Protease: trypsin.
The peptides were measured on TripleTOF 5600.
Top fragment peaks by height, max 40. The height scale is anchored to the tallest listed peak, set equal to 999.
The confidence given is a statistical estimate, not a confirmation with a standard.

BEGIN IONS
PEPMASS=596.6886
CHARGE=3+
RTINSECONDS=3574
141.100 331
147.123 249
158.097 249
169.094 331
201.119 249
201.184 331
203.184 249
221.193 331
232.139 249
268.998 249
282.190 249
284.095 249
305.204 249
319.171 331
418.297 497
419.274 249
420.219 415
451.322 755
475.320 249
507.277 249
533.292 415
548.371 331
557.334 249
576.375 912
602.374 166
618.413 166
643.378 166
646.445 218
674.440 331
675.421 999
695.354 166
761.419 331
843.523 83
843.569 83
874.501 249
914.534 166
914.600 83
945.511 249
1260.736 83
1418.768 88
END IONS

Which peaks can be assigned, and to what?
232.139 → y2 +GR
319.171 → y3 +S
420.219 → y4 +T
761.419 → y7 +DLI
874.501 → y8 +L
418.297 → b1 +[+304.2054]-L
576.375 → b3 +TG
843.523 → b6 +VPA
548.371 → a3

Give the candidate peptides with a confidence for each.
1. [+304.2054]-LTGVPAALDLITSGR | high

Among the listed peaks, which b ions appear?
b1, b3 and b6.

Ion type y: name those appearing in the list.
y2, y3, y4, y7 and y8.